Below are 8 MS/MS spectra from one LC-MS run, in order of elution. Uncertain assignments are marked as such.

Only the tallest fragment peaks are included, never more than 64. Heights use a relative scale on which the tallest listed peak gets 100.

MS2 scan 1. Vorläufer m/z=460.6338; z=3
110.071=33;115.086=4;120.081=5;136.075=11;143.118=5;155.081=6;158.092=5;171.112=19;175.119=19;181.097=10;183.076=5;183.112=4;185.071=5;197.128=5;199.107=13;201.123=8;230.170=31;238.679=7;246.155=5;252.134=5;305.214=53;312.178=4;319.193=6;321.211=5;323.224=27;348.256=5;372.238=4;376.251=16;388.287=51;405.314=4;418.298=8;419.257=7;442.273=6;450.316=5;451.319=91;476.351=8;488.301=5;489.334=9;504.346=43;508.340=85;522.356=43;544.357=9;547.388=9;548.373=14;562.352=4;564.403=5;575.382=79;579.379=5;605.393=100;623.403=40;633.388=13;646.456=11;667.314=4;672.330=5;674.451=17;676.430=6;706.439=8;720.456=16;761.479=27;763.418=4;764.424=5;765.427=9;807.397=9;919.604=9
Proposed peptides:
  K[+304.2071]AAVTPGK[+304.2071] (0.90)
Calculated mass: 1378.8793 Da | Intensity explained: 52% | Bonds covered: 6 of 7 | Order taken from the database: K1-A2
Ions assigned:
110.071=33 = ?;115.086=4 = ?;120.081=5 = ?;136.075=11 = ?;143.118=5 = internal AV-CO;155.081=6 = internal PG;158.092=5 = ?;171.112=19 = internal AV;175.119=19 = ?;181.097=10 = internal TP-H2O;183.076=5 = ?;183.112=4 = internal VT-H2O;185.071=5 = ?;197.128=5 = ?;199.107=13 = internal TP;201.123=8 = internal VT;230.170=31 = ?;238.679=7 = ?;246.155=5 = ?;252.134=5 = ?;305.214=53 = whole tag;312.178=4 = ?;319.193=6 = ?;321.211=5 = ?;323.224=27 = ?;348.256=5 = ?;372.238=4 = ?;376.251=16 = ?;388.287=51 = ?;405.314=4 = a1;418.298=8 = ?;419.257=7 = ?;442.273=6 = ?;450.316=5 = ?;451.319=91 = y1;476.351=8 = a2;488.301=5 = ?;489.334=9 = ?;504.346=43 = b2;508.340=85 = y2;522.356=43 = ?;544.357=9 = ?;547.388=9 = a3;548.373=14 = ?;562.352=4 = ?;564.403=5 = ?;575.382=79 = b3;579.379=5 = ?;605.393=100 = y3;623.403=40 = ?;633.388=13 = ?;646.456=11 = a4;667.314=4 = ?;672.330=5 = ?;674.451=17 = b4;676.430=6 = ?;706.439=8 = y4;720.456=16 = ?;761.479=27 = ?;763.418=4 = ?;764.424=5 = ?;765.427=9 = ?;807.397=9 = ?;919.604=9 = ?

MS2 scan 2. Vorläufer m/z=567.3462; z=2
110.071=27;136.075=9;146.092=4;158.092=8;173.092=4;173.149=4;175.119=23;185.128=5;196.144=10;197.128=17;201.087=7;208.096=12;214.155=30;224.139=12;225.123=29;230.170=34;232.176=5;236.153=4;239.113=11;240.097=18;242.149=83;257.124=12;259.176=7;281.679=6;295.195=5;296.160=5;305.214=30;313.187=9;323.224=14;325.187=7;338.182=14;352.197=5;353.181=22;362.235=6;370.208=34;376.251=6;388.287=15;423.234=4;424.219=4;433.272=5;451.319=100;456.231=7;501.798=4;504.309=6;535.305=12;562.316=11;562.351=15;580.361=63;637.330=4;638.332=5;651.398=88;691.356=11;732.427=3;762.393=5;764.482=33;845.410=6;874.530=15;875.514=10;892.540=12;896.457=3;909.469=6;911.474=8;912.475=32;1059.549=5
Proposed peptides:
  LQQLAEK[+304.2071] (0.99)
Calculated mass: 1132.6777 Da | Intensity explained: 60% | Bonds covered: 5 of 6 | Order taken from the database: L1-Q2
Ions assigned:
110.071=27 = ?;136.075=9 = ?;146.092=4 = ?;158.092=8 = ?;173.092=4 = internal AE-CO;173.149=4 = ?;175.119=23 = ?;185.128=5 = internal LA;196.144=10 = ?;197.128=17 = ?;201.087=7 = internal AE;208.096=12 = ?;214.155=30 = a2;224.139=12 = b2-H2O;225.123=29 = b2-NH3;230.170=34 = ?;232.176=5 = ?;236.153=4 = ?;239.113=11 = ?;240.097=18 = ?;242.149=83 = b2;257.124=12 = internal QQ;259.176=7 = ?;281.679=6 = ?;295.195=5 = ?;296.160=5 = ?;305.214=30 = whole tag;313.187=9 = internal QLA;323.224=14 = ?;325.187=7 = ?;338.182=14 = ?;352.197=5 = b3-H2O;353.181=22 = b3-NH3;362.235=6 = ?;370.208=34 = b3;376.251=6 = ?;388.287=15 = ?;423.234=4 = ?;424.219=4 = ?;433.272=5 = ?;451.319=100 = y1;456.231=7 = ?;501.798=4 = y6-H2O^2;504.309=6 = ?;535.305=12 = ?;562.316=11 = ?;562.351=15 = y2-H2O;580.361=63 = y2;637.330=4 = ?;638.332=5 = ?;651.398=88 = y3;691.356=11 = ?;732.427=3 = ?;762.393=5 = ?;764.482=33 = y4;845.410=6 = ?;874.530=15 = y5-H2O;875.514=10 = y5-NH3;892.540=12 = y5;896.457=3 = ?;909.469=6 = ?;911.474=8 = ?;912.475=32 = ?;1059.549=5 = ?

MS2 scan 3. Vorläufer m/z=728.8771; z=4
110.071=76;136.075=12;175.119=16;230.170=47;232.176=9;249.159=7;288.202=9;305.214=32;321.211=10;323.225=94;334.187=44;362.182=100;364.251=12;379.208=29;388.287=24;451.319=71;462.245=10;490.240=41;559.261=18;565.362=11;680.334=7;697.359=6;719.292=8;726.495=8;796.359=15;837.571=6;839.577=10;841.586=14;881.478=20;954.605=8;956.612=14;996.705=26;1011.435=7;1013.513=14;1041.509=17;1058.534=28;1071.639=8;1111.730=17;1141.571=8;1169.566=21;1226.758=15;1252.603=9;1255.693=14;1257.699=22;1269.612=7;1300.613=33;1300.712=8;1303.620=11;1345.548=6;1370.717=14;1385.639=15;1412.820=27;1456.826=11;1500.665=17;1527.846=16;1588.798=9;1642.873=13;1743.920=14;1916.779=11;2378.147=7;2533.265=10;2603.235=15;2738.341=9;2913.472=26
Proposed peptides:
  [+304.2071]-QLHQSC[+57.0215]Q[-17.0265]TDDGEDDLK[+304.2071]K[+304.2071] (0.30)
  [+304.2071]-Q[-17.0265]LHQSC[+57.0215]QTDDGEDDLK[+304.2071]K[+304.2071] (0.20)
  [+304.2071]-QLHQ[-17.0265]SC[+57.0215]QTDDGEDDLK[+304.2071]K[+304.2071] (0.20)
Ions assigned for the first candidate:
110.071=76 = immonium H;136.075=12 = ?;175.119=16 = ?;230.170=47 = ?;232.176=9 = ?;249.159=7 = ?;288.202=9 = ?;305.214=32 = whole tag;321.211=10 = ?;323.225=94 = ?;334.187=44 = ?;362.182=100 = ?;364.251=12 = ?;379.208=29 = internal LHQ;388.287=24 = ?;451.319=71 = y1;462.245=10 = ?;490.240=41 = ?;559.261=18 = ?;565.362=11 = ?;680.334=7 = ?;697.359=6 = ?;719.292=8 = ?;726.495=8 = ?;796.359=15 = ?;837.571=6 = ?;839.577=10 = ?;841.586=14 = ?;881.478=20 = b5-NH3;954.605=8 = ?;956.612=14 = ?;996.705=26 = y3;1011.435=7 = ?;1013.513=14 = ?;1041.509=17 = b6-NH3;1058.534=28 = b6;1071.639=8 = ?;1111.730=17 = y4;1141.571=8 = a7;1169.566=21 = b7;1226.758=15 = y5;1252.603=9 = b8-H2O;1255.693=14 = ?;1257.699=22 = ?;1269.612=7 = ?;1300.613=33 = ?;1300.712=8 = ?;1303.620=11 = ?;1345.548=6 = ?;1370.717=14 = ?;1385.639=15 = b9;1412.820=27 = y7;1456.826=11 = ?;1500.665=17 = b10;1527.846=16 = y8;1588.798=9 = ?;1642.873=13 = y9;1743.920=14 = y10;1916.779=11 = b14;2378.147=7 = ?;2533.265=10 = ?;2603.235=15 = ?;2738.341=9 = ?;2913.472=26 = ?

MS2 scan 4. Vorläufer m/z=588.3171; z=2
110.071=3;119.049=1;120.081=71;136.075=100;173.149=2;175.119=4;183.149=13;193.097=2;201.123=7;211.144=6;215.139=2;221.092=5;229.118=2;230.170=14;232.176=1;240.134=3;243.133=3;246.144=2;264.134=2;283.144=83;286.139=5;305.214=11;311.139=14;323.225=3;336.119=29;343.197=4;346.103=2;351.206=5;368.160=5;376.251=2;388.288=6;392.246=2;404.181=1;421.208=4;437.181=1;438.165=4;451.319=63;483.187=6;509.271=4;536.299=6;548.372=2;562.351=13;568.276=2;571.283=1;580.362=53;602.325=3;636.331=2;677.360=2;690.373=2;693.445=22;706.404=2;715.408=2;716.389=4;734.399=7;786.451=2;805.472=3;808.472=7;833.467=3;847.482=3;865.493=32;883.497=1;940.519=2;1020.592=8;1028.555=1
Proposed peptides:
  FYGDLEK[+304.2071] (0.99)
Calculated mass: 1174.6195 Da | Intensity explained: 79% | Bonds covered: 6 of 6 | Order taken from the database: none
Ions assigned:
110.071=3 = ?;119.049=1 = ?;120.081=71 = immonium F;136.075=100 = immonium Y;173.149=2 = ?;175.119=4 = ?;183.149=13 = ?;193.097=2 = internal YG-CO;201.123=7 = internal DL-CO;211.144=6 = ?;215.139=2 = internal LE-CO;221.092=5 = internal YG;229.118=2 = internal DL;230.170=14 = ?;232.176=1 = ?;240.134=3 = ?;243.133=3 = internal LE;246.144=2 = ?;264.134=2 = ?;283.144=83 = a2;286.139=5 = internal GDL;305.214=11 = whole tag;311.139=14 = b2;323.225=3 = ?;336.119=29 = internal YGD;343.197=4 = ?;346.103=2 = ?;351.206=5 = ?;368.160=5 = b3;376.251=2 = ?;388.288=6 = ?;392.246=2 = ?;404.181=1 = ?;421.208=4 = ?;437.181=1 = ?;438.165=4 = ?;451.319=63 = y1;483.187=6 = b4;509.271=4 = ?;536.299=6 = ?;548.372=2 = ?;562.351=13 = y2-H2O;568.276=2 = ?;571.283=1 = ?;580.362=53 = y2;602.325=3 = ?;636.331=2 = ?;677.360=2 = ?;690.373=2 = ?;693.445=22 = y3;706.404=2 = ?;715.408=2 = ?;716.389=4 = ?;734.399=7 = ?;786.451=2 = ?;805.472=3 = ?;808.472=7 = y4;833.467=3 = ?;847.482=3 = y5-H2O;865.493=32 = y5;883.497=1 = ?;940.519=2 = ?;1020.592=8 = ?;1028.555=1 = y6

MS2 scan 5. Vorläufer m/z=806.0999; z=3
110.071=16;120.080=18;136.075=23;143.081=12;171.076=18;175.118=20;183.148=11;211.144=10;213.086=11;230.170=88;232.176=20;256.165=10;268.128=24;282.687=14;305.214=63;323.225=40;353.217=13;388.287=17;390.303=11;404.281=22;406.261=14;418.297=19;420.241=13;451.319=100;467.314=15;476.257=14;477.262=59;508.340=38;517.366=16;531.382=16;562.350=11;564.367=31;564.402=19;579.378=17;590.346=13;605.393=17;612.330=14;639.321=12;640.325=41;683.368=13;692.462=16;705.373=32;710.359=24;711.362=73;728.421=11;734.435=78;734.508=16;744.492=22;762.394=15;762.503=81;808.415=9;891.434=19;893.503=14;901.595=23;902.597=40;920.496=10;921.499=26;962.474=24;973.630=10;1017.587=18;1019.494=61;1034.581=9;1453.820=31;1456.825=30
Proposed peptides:
  [+304.2071]-DGIDGEAGPP[+15.9949]GLP[+15.9949]GLP[+15.9949]GP[+15.9949]K[+304.2071] (0.70)
Ions assigned:
110.071=16 = ?;120.080=18 = ?;136.075=23 = ?;143.081=12 = ?;171.076=18 = ?;175.118=20 = ?;183.148=11 = ?;211.144=10 = ?;213.086=11 = ?;230.170=88 = ?;232.176=20 = ?;256.165=10 = ?;268.128=24 = internal GPP[+15.9949];282.687=14 = y2^2;305.214=63 = whole tag;323.225=40 = ?;353.217=13 = ?;388.287=17 = ?;390.303=11 = ?;404.281=22 = ?;406.261=14 = ?;418.297=19 = ?;420.241=13 = b1;451.319=100 = y1;467.314=15 = ?;476.257=14 = ?;477.262=59 = b2;508.340=38 = ?;517.366=16 = ?;531.382=16 = ?;562.350=11 = a3;564.367=31 = y2;564.402=19 = ?;579.378=17 = ?;590.346=13 = b3;605.393=17 = ?;612.330=14 = ?;639.321=12 = ?;640.325=41 = ?;683.368=13 = ?;692.462=16 = ?;705.373=32 = b4;710.359=24 = ?;711.362=73 = ?;728.421=11 = ?;734.435=78 = y4;734.508=16 = ?;744.492=22 = ?;762.394=15 = b5;762.503=81 = ?;808.415=9 = ?;891.434=19 = b6;893.503=14 = ?;901.595=23 = ?;902.597=40 = ?;920.496=10 = ?;921.499=26 = ?;962.474=24 = b7;973.630=10 = ?;1017.587=18 = y7;1019.494=61 = b8;1034.581=9 = ?;1453.820=31 = ?;1456.825=30 = ?

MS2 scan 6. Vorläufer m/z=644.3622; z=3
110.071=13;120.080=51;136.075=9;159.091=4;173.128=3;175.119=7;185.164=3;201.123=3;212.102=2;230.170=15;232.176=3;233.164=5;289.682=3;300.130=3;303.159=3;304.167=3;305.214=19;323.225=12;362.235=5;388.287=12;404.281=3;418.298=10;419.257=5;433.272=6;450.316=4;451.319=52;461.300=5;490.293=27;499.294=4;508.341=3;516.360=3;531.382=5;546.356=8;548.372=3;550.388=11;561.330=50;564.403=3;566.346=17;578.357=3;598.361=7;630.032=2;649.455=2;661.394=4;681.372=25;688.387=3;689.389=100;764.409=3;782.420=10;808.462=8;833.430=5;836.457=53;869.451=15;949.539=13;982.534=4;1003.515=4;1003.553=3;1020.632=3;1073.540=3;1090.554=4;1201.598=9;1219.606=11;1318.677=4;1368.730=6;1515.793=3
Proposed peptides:
  [+304.2071]-NAAQFLLSTN[+0.9840]DK[+304.2071] (0.99)
Calculated mass: 1930.0657 Da | Intensity explained: 66% | Bonds covered: 11 of 11 | Order taken from the database: none
Ions assigned:
110.071=13 = ?;120.080=51 = immonium F;136.075=9 = ?;159.091=4 = ?;173.128=3 = internal LS-CO;175.119=7 = ?;185.164=3 = ?;201.123=3 = internal LS;212.102=2 = ?;230.170=15 = ?;232.176=3 = ?;233.164=5 = ?;289.682=3 = ?;300.130=3 = ?;303.159=3 = ?;304.167=3 = ?;305.214=19 = whole tag;323.225=12 = ?;362.235=5 = ?;388.287=12 = ?;404.281=3 = ?;418.298=10 = ?;419.257=5 = b1;433.272=6 = ?;450.316=4 = ?;451.319=52 = y1;461.300=5 = ?;490.293=27 = b2;499.294=4 = ?;508.341=3 = ?;516.360=3 = ?;531.382=5 = ?;546.356=8 = ?;548.372=3 = ?;550.388=11 = ?;561.330=50 = b3;564.403=3 = ?;566.346=17 = y2;578.357=3 = ?;598.361=7 = ?;630.032=2 = ?;649.455=2 = ?;661.394=4 = a4;681.372=25 = y3;688.387=3 = ?;689.389=100 = b4;764.409=3 = y4-H2O;782.420=10 = y4;808.462=8 = a5;833.430=5 = ?;836.457=53 = b5;869.451=15 = y5;949.539=13 = b6;982.534=4 = y6;1003.515=4 = ?;1003.553=3 = ?;1020.632=3 = ?;1073.540=3 = ?;1090.554=4 = ?;1201.598=9 = ?;1219.606=11 = ?;1318.677=4 = ?;1368.730=6 = ?;1515.793=3 = ?

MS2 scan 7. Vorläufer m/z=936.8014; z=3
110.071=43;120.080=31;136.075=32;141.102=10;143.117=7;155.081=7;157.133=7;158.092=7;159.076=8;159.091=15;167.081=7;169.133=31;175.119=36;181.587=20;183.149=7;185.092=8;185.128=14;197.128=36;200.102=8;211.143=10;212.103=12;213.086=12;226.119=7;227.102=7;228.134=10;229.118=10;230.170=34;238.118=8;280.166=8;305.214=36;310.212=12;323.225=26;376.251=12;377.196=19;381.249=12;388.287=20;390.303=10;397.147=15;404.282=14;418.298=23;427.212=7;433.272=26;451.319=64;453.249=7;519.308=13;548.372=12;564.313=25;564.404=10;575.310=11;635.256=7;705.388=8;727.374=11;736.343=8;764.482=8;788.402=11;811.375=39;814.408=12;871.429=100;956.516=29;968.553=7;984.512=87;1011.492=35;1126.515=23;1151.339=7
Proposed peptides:
  [+304.2071]-QMYSGIPVIAANMDTVGTFEMAR at M+2 (0.95)
Calculated mass: 2805.3824 Da | Intensity explained: 57% | Bonds covered: 11 of 22 | Order taken from the database: P7-M13, T15-V16, G17-E20, M21-A22
Ions assigned:
110.071=43 = ?;120.080=31 = immonium F;136.075=32 = immonium Y;141.102=10 = ?;143.117=7 = ?;155.081=7 = ?;157.133=7 = internal IA-CO;158.092=7 = y1-NH3;159.076=8 = internal GT;159.091=15 = ?;167.081=7 = ?;169.133=31 = internal PV-CO;175.119=36 = y1;181.587=20 = ?;183.149=7 = internal IP-CO;185.092=8 = ?;185.128=14 = internal IA;197.128=36 = internal PV;200.102=8 = ?;211.143=10 = internal IP;212.103=12 = ?;213.086=12 = ?;226.119=7 = ?;227.102=7 = ?;228.134=10 = ?;229.118=10 = ?;230.170=34 = ?;238.118=8 = ?;280.166=8 = ?;305.214=36 = whole tag;310.212=12 = internal IPV;323.225=26 = ?;376.251=12 = ?;377.196=19 = y3;381.249=12 = internal PVIA;388.287=20 = ?;390.303=10 = ?;397.147=15 = ?;404.282=14 = ?;418.298=23 = ?;427.212=7 = ?;433.272=26 = b1;451.319=64 = ?;453.249=7 = ?;519.308=13 = ?;548.372=12 = ?;564.313=25 = b2;564.404=10 = ?;575.310=11 = ?;635.256=7 = ?;705.388=8 = ?;727.374=11 = b3;736.343=8 = y6-H2O;764.482=8 = ?;788.402=11 = ?;811.375=39 = y7;814.408=12 = b4;871.429=100 = b5;956.516=29 = a6;968.553=7 = ?;984.512=87 = b6;1011.492=35 = y9;1126.515=23 = y10;1151.339=7 = ?

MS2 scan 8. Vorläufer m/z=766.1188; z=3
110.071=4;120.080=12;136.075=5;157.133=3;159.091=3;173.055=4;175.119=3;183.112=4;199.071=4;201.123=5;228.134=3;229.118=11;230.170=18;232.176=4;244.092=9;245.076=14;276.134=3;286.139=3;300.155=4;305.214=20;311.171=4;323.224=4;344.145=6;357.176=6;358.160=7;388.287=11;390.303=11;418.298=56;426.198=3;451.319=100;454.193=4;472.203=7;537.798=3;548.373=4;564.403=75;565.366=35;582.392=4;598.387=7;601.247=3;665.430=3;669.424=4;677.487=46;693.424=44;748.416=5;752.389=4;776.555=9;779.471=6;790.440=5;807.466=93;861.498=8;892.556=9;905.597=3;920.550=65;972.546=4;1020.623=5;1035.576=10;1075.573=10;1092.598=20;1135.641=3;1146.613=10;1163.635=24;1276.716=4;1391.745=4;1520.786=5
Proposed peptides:
  [+304.2071]-IFQNLN[+0.9840]GALDEVILK[+304.2071] (0.99)
Calculated mass: 2295.3335 Da | Intensity explained: 86% | Bonds covered: 14 of 14 | Order taken from the database: none
Ions assigned:
110.071=4 = ?;120.080=12 = immonium F;136.075=5 = ?;157.133=3 = ?;159.091=3 = ?;173.055=4 = internal N[+0.9840]G;175.119=3 = ?;183.112=4 = ?;199.071=4 = ?;201.123=5 = internal LN[+0.9840]-CO;228.134=3 = internal NL;229.118=11 = internal LN[+0.9840];230.170=18 = ?;232.176=4 = ?;244.092=9 = internal N[+0.9840]GA;245.076=14 = internal DE;276.134=3 = internal FQ;286.139=3 = internal LN[+0.9840]G;300.155=4 = internal ALD;305.214=20 = whole tag;311.171=4 = ?;323.224=4 = ?;344.145=6 = internal DEV;357.176=6 = internal LN[+0.9840]GA;358.160=7 = internal LDE;388.287=11 = ?;390.303=11 = a1;418.298=56 = b1;426.198=3 = ?;451.319=100 = y1;454.193=4 = ?;472.203=7 = ?;537.798=3 = ?;548.373=4 = ?;564.403=75 = y2;565.366=35 = b2;582.392=4 = ?;598.387=7 = ?;601.247=3 = ?;665.430=3 = a3;669.424=4 = ?;677.487=46 = y3;693.424=44 = b3;748.416=5 = ?;752.389=4 = ?;776.555=9 = y4;779.471=6 = a4;790.440=5 = b4-NH3;807.466=93 = b4;861.498=8 = ?;892.556=9 = a5;905.597=3 = y5;920.550=65 = b5;972.546=4 = ?;1020.623=5 = y6;1035.576=10 = b6;1075.573=10 = b7-NH3;1092.598=20 = b7;1135.641=3 = a8;1146.613=10 = b8-NH3;1163.635=24 = b8;1276.716=4 = b9;1391.745=4 = b10;1520.786=5 = b11

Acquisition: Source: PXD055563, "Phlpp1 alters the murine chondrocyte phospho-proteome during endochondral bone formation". Sample origin: Mus musculus. The sample: material: chondrocytes; extract: total protein (unenriched); fraction: 09. The digestion used trypsin. Analysis was carried out on Orbitrap Fusion Lumos.